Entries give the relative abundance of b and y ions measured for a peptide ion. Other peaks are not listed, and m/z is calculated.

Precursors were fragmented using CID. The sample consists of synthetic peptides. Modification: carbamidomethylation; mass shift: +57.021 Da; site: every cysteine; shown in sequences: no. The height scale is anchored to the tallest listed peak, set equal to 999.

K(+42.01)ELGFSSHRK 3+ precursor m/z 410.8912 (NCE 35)
147.113	10	y1
220.640	20	y3^2
264.156	40	y4^2
300.155	140	b2
303.214	20	y2
307.672	80	y5^2
381.206	40	y6^2
440.273	60	y3
466.259	999	y8^2
470.261	30	b4
527.305	70	y4
530.780	280	y9^2
542.780	50	b9^2
614.337	60	y5
617.329	40	b5

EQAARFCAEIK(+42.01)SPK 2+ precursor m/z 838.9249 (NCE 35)
244.166	70	y2
258.108	40	b2
331.198	270	y3
400.183	20	b4
407.737	10	y7^2
432.195	10	b7^2
467.714	40	b8^2
501.303	200	y4
556.284	90	b5
561.287	50	y9^2
588.777	30	b10^2
614.387	370	y5
639.337	60	y10^2
673.830	150	b11^2
674.856	100	y11^2
703.352	110	b6
710.374	110	y12^2
717.346	60	b12^2
743.430	110	y6
765.872	250	b13^2
774.404	959	y13^2
814.467	160	y7
863.383	70	b7
934.420	120	b8
974.498	90	y8
1063.463	729	b9
1121.566	140	y9
1176.547	430	b10
1277.667	30	y10
1346.652	779	b11
1348.704	20	y11
1419.741	40	y12
1433.684	999	b12
1530.737	70	b13

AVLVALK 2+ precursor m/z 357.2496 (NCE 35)
171.113	310	b2
260.197	10	y2
272.197	30	y5^2
284.197	60	b3
331.234	30	y3
383.265	20	b4
430.302	100	y4
454.302	10	b5
543.386	999	y5
567.386	10	b6

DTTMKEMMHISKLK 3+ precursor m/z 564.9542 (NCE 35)
217.082	60	b2
238.166	10	y4^2
260.197	60	y2
294.708	20	y5^2
318.130	30	b3
353.657	10	b6^2
363.237	80	y6^2
388.292	30	y3
419.178	20	b7^2
428.757	30	y7^2
449.170	40	b4
475.324	260	y4
484.698	60	b8^2
494.278	170	y8^2
553.227	999	b9^2
558.799	40	y9^2
577.265	40	b5
588.408	300	y5
609.769	190	b10^2
622.846	230	y10^2
653.285	100	b11^2
688.367	500	y11^2
706.308	130	b6
717.333	669	b12^2
725.467	260	y6
738.890	470	y12^2
773.875	549	b13^2
789.414	40	y13^2
837.348	80	b7
856.507	20	y7
968.389	160	b8
987.548	10	y8
1105.448	20	b9
1116.590	20	y9
1218.532	20	b10

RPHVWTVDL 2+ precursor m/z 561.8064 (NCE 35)
245.648	10	b4^2
247.129	130	y2
254.161	420	b2
338.688	110	b5^2
346.197	30	y3
389.211	100	b6^2
391.220	30	b3
438.746	130	b7^2
447.245	40	y4
483.756	40	y8^2
490.288	170	b4
496.259	999	b8^2
633.324	100	y5
676.368	140	b5
732.393	10	y6
777.415	110	b6
869.452	330	y7
876.484	250	b7
966.504	10	y8
991.511	40	b8

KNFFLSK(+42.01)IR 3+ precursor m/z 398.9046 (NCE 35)
175.119	50	y1
229.658	60	y3^2
269.145	30	b4^2
273.174	569	y4^2
288.203	430	y2
325.687	430	b5^2
329.716	130	y5^2
369.203	250	b6^2
390.214	140	b3
454.255	210	b7^2
458.309	270	y3
476.784	40	y7^2
510.797	110	b8^2
533.806	50	y8^2
537.282	699	b4
545.341	999	y4
650.366	320	b5
658.425	60	y5
737.398	20	b6
907.504	10	b7

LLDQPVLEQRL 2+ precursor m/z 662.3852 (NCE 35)
227.175	140	b2
288.203	80	y2
329.698	10	y5^2
342.202	120	b3
379.232	40	y6^2
416.262	240	y3
427.758	90	y7^2
470.261	250	b4
491.788	80	y8^2
545.304	400	y4
549.301	100	y9^2
567.314	20	b5
596.838	480	b10^2
605.843	130	y10^2
658.388	30	y5
757.457	60	y6
779.466	120	b7
854.509	999	y7
908.509	90	b8
982.568	90	y8
1036.567	40	b9
1097.595	200	y9
1210.679	10	y10

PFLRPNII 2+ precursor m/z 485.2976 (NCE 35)
245.186	170	y2
358.213	30	b3
363.208	170	b6^2
419.750	999	b7^2
456.282	120	y4
514.314	160	b4
612.383	110	y5
725.409	599	b6
838.493	190	b7
872.535	100	y7

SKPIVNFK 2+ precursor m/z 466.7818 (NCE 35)
216.134	210	b2
359.218	100	y6^2
507.293	20	y4
620.377	10	y5
717.429	999	y6